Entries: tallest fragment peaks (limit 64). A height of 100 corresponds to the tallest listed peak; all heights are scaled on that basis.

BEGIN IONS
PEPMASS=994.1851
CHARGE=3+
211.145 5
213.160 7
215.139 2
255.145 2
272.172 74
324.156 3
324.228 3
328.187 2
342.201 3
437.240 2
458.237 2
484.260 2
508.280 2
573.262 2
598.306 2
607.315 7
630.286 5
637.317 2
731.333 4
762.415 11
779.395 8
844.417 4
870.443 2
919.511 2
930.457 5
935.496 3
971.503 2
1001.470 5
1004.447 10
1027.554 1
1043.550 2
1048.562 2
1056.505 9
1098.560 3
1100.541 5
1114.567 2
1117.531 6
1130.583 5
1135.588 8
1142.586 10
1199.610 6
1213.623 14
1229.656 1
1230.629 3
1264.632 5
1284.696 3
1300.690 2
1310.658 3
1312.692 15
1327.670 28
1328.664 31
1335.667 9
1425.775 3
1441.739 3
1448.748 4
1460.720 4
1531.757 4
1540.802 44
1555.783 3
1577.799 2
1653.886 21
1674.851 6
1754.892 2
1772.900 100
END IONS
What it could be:
1. VIETYRPPADAVLDIPLLC[+57.0215]LTGDADPR (high, 99%)
Modifications: carbamidomethylation on C19 | Chemical formula: C132H214N34O42S | Calculated mass: 2979.5376 Da | Error: -1.4 ppm | Matched intensity: 59% | Cleavages seen: 18 of 26 | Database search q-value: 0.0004 | Organism: Streptomyces rimosus | Observed mass: 2979.533 Da | Order taken from the database: V1-I2, T4-R6, P7-A9, P16-L17, A24-D25, P26-R27
Marked peaks:
211.15 → internal-IP
213.16 → b2
215.14 → internal-LT
255.15 → y2-NH3
272.17 → y2
324.23 → internal-IPL
328.19 → internal-VLD
342.20 → b3
458.24 → y4
484.26 → internal-PLLC[+57.0215]
573.26 → y5
598.31 → b11-H2O²⁺
607.32 → b11²⁺
630.29 → y6
731.33 → y7
762.42 → b6
844.42 → y8
1004.45 → y9
1027.55 → b9
1117.53 → y10
1142.59 → b10
1213.62 → b11
1284.70 → a12
1312.69 → b12
1327.67 → y12
1328.66 → y12 iso1
1425.78 → b13
1540.80 → b14
1555.78 → y14
1653.89 → b15

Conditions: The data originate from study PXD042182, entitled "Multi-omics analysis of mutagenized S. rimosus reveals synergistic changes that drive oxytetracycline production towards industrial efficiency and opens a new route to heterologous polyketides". The sample under study is from Streptomyces rimosus subsp. rimosus. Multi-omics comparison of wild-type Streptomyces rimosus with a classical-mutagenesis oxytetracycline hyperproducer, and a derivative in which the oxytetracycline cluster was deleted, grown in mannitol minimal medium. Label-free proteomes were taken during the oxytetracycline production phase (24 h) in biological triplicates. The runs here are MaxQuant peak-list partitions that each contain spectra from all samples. The sample: material: cells. Digestion was done with trypsin. The spectra were recorded on Q Exactive HF. Processing: isotope clusters collapsed and converted to charge 1; other peaks left as measured.